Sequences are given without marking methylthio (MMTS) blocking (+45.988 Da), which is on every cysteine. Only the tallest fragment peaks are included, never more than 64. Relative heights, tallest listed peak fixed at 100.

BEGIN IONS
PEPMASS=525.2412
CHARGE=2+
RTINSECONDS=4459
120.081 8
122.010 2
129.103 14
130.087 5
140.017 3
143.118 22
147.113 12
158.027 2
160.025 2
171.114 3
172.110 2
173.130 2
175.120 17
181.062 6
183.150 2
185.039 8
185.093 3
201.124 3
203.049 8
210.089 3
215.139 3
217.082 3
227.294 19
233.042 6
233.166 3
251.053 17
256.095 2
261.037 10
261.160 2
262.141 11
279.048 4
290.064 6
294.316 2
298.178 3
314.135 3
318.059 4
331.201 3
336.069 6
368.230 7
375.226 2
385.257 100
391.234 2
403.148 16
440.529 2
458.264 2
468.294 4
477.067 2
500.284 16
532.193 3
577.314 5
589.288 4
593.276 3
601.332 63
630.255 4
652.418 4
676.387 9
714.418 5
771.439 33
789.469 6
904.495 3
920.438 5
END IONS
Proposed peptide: ECGITDPLR
Conf.: 0.99
PTMs: only the fixed ones | Mass error: -0.3 ppm | Share of listed intensity explained: 61% | Observed mass: 1048.468 Da
Fragment matches: [(143.118, "int(GI-28)"), (171.114, "int(GI)"), (175.120, "y1"), (215.139, "int(IT)"), (217.082, "int(TD)"), (251.053, "a2"), (261.037, "b2-18"), (279.048, "b2"), (314.135, "int(TDP)"), (318.059, "b3-18"), (336.069, "b3"), (368.230, "y3-17"), (385.257, "y3"), (500.284, "y4"), (532.193, "b5-18"), (601.332, "y5"), (714.418, "y6"), (771.439, "y7"), (920.438, "y8")]

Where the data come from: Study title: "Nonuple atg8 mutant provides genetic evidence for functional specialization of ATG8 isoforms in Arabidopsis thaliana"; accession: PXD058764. Sample: Arabidopsis thaliana. Conditions of this sample: strain: Col-0; material: seedlings, 7-day-old; extract: streptavidin pull-down of biotinylated proteins, on-bead trypsin digest. The digest was prepared with trypsin. Fragmentation was carried out by HCD, with Orbitrap Exploris 480 as the instrument.